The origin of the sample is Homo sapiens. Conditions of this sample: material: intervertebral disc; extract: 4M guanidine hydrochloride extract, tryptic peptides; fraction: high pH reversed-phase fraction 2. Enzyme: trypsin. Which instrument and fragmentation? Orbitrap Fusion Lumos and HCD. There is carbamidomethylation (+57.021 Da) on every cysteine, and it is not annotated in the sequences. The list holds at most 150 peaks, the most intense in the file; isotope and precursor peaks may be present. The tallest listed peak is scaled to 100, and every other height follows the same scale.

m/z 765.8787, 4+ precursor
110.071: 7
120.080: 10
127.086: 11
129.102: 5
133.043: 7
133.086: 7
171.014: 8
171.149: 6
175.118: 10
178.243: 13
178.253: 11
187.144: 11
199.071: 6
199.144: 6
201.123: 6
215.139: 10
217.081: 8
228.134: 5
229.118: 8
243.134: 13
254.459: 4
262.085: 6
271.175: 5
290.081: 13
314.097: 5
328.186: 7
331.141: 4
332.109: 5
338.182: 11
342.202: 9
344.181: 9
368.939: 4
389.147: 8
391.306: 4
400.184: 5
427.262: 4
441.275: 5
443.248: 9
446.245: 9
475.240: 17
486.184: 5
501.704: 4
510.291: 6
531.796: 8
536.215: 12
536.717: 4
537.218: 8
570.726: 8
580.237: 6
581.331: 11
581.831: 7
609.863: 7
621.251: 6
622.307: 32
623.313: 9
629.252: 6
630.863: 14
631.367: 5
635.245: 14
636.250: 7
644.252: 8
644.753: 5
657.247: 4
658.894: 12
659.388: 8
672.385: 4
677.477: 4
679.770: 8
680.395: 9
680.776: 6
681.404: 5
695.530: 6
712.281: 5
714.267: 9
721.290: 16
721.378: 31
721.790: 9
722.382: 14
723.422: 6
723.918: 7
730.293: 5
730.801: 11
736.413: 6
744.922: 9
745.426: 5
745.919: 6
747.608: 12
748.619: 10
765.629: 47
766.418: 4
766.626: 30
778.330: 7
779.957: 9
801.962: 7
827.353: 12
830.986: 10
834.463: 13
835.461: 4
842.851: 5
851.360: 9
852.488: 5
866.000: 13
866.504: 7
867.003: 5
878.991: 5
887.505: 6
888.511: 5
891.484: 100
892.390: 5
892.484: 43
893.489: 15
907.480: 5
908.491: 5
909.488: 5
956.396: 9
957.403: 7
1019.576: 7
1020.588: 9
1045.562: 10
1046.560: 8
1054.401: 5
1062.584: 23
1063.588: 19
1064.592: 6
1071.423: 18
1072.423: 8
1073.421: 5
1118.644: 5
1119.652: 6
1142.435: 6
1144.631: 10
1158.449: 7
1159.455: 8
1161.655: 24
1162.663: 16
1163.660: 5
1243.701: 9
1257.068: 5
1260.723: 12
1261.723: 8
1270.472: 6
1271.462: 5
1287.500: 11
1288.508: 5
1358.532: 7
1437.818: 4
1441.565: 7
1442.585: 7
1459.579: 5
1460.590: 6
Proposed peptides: {"CEVMHGIEDSEATLEVVVK[Carbamyl]GIVFHYR": "probable"}
Modifications: carbamylation on K19
Calculated monoisotopic mass: 3059.4845 Da
Share of listed intensity explained: 66%
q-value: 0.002
Source protein: Aggrecan core protein (ACAN, P16112)
Location: 133-158
Species: Homo sapiens
Fragment matches: 175.118: y1 +R, 338.182: y2 +Y, 475.240: y3 +H, 622.307: y4 +F, 721.378: y5 +V, 834.463: y6 +I, 891.484: y7 +G, 446.245: y7 2+, 1062.584: y8 +K[Carbamyl], 531.796: y8 2+, 1161.655: y9 +V, 581.331: y9 2+, 1260.723: y10 +V, 630.863: y10 2+, 680.395: y11 2+ +V, 744.922: y12 2+ +E, 887.505: y15 2+ +ATL, 290.081: b2 +CE, 389.147: b3 +V, 657.247: b5 +MH, 714.267: b6 +G, 827.353: b7 +I, 956.396: b8 +E, 1071.423: b9 +D, 536.215: b9 2+, 1158.449: b10 +S, 1287.500: b11 +E, 644.252: b11 2+, 1358.532: b12 +A, 679.770: b12 2+, 1459.579: b13 +T, 730.293: b13 2+, 851.360: b15 2+ +LE, 1045.562: y8-NH3, 1144.631: y9-NH3, 1243.701: y10-NH3, 736.413: y12-NH3 2+, 878.991: y15-NH3 2+, 570.726: b10-H2O 2+, 635.245: b11-H2O 2+, 1441.565: b13-H2O, 721.290: b13-H2O 2+, 133.043: a1, 262.085: a2, 629.252: a5, 171.149: int. VV-CO, 187.144: int. TL-CO, 199.071: int. SE-H2O, 199.144: int. VV, 201.123: int. EV-CO, 215.139: int. TL, 217.081: int. SE, 229.118: int. EV, 243.134: int. IE, 271.175: int. VK[Carbamyl], 314.097: int. EDS-H2O, 328.186: int. EVV, 332.109: int. EDS, 342.202: int. LEV, 344.181: int. TLE, 443.248: int. TLEV, 110.071: imm(H), 120.080: imm(F), 536.717: b9 2+ isotope, 581.831: y9 2+ isotope, 623.313: y4 isotope, 631.367: y10 2+ isotope, 644.753: b11 2+ isotope, 721.790: b13-H2O 2+ isotope, 722.382: y5 isotope, 745.426: y12 2+ isotope, 835.461: y6 isotope, 892.484: y7 isotope, 893.489: y7 2nd isotope, 957.403: b8 isotope, 1046.560: y8-NH3 isotope, 1063.588: y8 isotope, 1064.592: y8 2nd isotope, 1072.423: b9 isotope, 1073.421: b9 2nd isotope, 1159.455: b10 isotope, 1162.663: y9 isotope, 1163.660: y9 2nd isotope, 1261.723: y10 isotope, 1288.508: b11 isotope, 1460.590: b13 isotope